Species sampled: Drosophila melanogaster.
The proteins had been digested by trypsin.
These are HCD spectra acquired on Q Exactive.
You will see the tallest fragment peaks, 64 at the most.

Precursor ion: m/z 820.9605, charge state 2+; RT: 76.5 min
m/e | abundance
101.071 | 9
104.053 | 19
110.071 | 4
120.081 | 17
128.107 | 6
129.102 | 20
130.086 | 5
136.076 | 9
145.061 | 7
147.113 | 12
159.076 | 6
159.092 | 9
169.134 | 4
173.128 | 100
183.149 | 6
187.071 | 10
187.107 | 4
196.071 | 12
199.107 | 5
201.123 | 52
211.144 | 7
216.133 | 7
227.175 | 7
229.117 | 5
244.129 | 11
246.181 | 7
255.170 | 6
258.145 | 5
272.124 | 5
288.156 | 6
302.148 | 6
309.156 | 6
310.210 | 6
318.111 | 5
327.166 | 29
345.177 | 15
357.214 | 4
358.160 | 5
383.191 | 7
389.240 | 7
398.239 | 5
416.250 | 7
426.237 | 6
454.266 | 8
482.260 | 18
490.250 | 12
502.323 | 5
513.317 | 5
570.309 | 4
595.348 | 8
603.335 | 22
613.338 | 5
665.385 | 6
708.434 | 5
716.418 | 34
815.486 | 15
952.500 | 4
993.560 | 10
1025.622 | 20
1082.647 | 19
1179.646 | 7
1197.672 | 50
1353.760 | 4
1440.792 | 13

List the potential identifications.
#1 TVSGVN(+0.98)GPLVILDEVK [99%]

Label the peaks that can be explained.
129.102 -> y1-H2O, 130.086 -> y1-NH3, 145.061 -> internal SG, 147.113 -> y1, 173.128 -> a2, 183.149 -> internal PL-CO, 187.107 -> internal VS, 201.123 -> b2, 211.144 -> internal PL, 227.175 -> internal IL, 229.117 -> internal LD, 244.129 -> internal VSG, 246.181 -> y2, 272.124 -> internal GVN(+0.98), 288.156 -> b3, 310.210 -> internal PLV, 327.166 -> b4-H2O, 345.177 -> b4, 357.214 -> y3-H2O, 358.160 -> internal LDE, 383.191 -> internal N(+0.98)GPL, 426.237 -> b5-H2O, 490.250 -> y4, 513.317 -> y9^2, 603.335 -> y5, 716.418 -> y6, 815.486 -> y7, 1025.622 -> y9, 1082.647 -> y10, 1197.672 -> y11, 1353.760 -> y13, 1440.792 -> y14

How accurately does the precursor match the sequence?
By calculation the m/z is 820.9589, which means an error of +1.9 ppm.